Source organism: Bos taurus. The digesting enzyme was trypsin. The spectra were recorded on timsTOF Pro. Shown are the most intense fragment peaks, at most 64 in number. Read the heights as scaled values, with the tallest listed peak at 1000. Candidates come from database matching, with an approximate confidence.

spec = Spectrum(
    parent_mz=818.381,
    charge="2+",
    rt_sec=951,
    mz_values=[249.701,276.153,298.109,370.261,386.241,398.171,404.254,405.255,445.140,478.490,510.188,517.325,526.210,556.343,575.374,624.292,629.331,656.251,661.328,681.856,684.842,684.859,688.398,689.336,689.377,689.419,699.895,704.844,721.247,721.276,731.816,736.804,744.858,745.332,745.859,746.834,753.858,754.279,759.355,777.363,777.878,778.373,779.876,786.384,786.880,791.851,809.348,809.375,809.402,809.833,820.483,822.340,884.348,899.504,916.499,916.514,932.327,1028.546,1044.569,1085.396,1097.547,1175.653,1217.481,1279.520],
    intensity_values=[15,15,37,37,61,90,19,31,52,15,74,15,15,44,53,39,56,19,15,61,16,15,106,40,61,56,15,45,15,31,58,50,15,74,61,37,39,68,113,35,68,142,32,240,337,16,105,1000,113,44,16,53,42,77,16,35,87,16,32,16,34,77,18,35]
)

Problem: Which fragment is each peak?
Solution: y2+ +EK = 276.153, y3+ +K = 404.254, y4+ +L = 517.325, y6+ +NG = 688.398, y8+ +VE = 916.514, y9+ +Q = 1044.569, y13++ = 753.858, b13++ = 745.332, y3-H2O+ = 386.241, y5-H2O+ = 556.343, y13-H2O++ = 744.858, b3-H2O+ = 298.109, b4-H2O+ = 445.140, b6-CH4SO+ = 656.251, b13-NH3++ = 736.804, parent-CH4SO++ = 786.384, parent-H2O++ = 809.375, parent-CH4SO++ 13C = 786.880

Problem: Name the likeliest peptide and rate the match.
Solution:
1. EGEM[+15.9949]EQVENGLKEK (confident, 99%)

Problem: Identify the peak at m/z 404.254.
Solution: Assignment for m/z 404.254: y3+, i.e. the last 3 residues (KEK), charge 1+.